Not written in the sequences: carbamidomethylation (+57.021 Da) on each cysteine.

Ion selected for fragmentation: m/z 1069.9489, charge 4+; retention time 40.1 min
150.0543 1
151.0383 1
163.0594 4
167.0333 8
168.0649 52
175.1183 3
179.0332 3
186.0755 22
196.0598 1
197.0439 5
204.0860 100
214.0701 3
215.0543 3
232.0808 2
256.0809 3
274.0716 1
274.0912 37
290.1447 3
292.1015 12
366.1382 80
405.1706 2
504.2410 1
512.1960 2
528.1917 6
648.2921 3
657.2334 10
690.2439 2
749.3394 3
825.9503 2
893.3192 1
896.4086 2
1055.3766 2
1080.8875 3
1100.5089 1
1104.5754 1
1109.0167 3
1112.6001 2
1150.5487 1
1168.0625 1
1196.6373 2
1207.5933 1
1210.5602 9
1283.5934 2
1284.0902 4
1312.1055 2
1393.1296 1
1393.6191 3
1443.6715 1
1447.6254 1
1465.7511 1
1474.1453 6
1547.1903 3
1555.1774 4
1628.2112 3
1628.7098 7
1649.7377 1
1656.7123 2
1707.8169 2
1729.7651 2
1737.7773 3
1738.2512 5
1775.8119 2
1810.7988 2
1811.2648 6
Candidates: {"SLGSGGSVSQLFSN[Glycan:HexNAc4Hex5Fuc1NeuAc1]FTGSVDDR": "probable, 90%"}
Molecular formula: C172H274N32O93
Theoretical neutral mass: 4275.7695 Da
Precursor mass error: -0.7 ppm
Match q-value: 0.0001
Residues whose order the peaks leave open: S1-S13, G17-S18
What each peak is: HexNAc 204.0860, HexHexNAc 366.1382, HexNAc-2H2O 168.0649, NeuAc-H2O 274.0912, HexNAc-H2O 186.0755, NeuAc 292.1015, HexHexNAcNeuAc 657.2334, Y1^2 1210.5602, Hex2HexNAc 528.1917, Y4^2 1474.1453, Y5^2 1555.1774, Y1+Fuc^2 isotope 1284.0902, Y0^2 1109.0167, y6 648.2921, y1 175.1183, y7 749.3394, y2 290.1447, Y2^2 1312.1055, y3 405.1706, y8 896.4086, Y1+Fuc^2 1283.5934, HexHexNAcFuc 512.1960, Y3^2 1393.1296, y4 504.2410, b13 1207.5933

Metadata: Digest: trypsin. Dissociation method: HCD.